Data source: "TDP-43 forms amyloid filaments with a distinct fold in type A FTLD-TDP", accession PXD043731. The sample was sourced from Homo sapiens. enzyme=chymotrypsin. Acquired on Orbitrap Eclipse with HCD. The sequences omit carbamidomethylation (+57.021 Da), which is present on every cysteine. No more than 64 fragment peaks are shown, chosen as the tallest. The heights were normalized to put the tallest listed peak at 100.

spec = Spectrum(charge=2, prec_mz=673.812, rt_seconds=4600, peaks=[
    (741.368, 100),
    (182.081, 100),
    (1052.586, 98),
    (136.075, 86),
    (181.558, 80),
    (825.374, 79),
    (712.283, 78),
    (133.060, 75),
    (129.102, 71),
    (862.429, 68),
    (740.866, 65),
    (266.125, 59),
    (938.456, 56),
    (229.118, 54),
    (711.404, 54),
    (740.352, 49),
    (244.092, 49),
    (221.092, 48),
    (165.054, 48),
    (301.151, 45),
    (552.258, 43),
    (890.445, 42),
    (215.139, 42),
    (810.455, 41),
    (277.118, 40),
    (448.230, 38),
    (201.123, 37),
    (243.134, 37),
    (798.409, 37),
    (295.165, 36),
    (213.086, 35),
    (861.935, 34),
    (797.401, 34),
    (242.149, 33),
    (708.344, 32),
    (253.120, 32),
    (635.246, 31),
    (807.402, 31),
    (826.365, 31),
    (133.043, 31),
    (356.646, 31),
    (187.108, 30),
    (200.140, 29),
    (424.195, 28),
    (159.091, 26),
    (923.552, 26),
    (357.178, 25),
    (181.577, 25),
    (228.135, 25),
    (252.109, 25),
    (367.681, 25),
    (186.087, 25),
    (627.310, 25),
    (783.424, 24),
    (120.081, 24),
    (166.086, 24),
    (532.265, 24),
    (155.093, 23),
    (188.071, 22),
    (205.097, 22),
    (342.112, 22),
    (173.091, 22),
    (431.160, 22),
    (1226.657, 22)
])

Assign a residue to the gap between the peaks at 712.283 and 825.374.
Taking the difference yields 113.091, in agreement with leucine or isoleucine (L/I), residue mass 113.084.

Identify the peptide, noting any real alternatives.
HNTAQCIIDQF, 0.99

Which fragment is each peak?
120.08 [imm F] | 133.04 [imm C(cam)] | 166.09 [y1] | 252.11 [b2] | 277.12 [y2-NH3] | 356.65 [b6^2] | 424.20 [b4] | 552.26 [b5] | 712.28 [b6] | 825.37 [b7] | 938.46 [b8]

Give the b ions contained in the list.
b2, b4, b5, b6, b7 and b8.

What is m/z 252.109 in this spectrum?
m/z 252.109, ion b2, the first 2 residues (HN), charge 1+.

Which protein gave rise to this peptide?
2-oxoglutarate dehydrogenase-like, mitochondrial (OGDHL, Q9ULD0), residues 738 to 748; it is shared, with other genes numbering 1.